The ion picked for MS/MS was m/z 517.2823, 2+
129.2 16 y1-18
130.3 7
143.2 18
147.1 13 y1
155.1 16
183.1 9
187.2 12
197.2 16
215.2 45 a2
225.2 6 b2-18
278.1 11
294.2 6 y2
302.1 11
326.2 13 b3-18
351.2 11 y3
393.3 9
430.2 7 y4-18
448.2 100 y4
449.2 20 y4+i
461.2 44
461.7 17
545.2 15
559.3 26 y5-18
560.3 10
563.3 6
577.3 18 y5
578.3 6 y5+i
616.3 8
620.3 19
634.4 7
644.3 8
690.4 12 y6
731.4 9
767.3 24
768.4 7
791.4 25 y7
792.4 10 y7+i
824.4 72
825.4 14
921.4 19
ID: EITLEPGFK (99%)
Modifications: none
Molecular formula: C48H76N10O15
Precursor error: +0.9 ppm
Matched intensity: 46%
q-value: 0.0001
Protein: Phosphoenolpyruvate carboxylase (ppc, Q117S5)
Residues: 9-17
Stretches of unproven order: E1-I2

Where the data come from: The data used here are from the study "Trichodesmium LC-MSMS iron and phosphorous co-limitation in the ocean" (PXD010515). Taxonomy: Trichodesmium erythraeum IMS101. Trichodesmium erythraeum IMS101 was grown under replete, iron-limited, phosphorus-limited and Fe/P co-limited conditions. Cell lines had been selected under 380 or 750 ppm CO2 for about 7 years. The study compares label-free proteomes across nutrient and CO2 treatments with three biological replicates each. The sample: strain: IMS101. Proteolysis was carried out with trypsin. What were the spectra measured on? Orbitrap Fusion. MS2 resolution: low (0.5 m/z tolerance).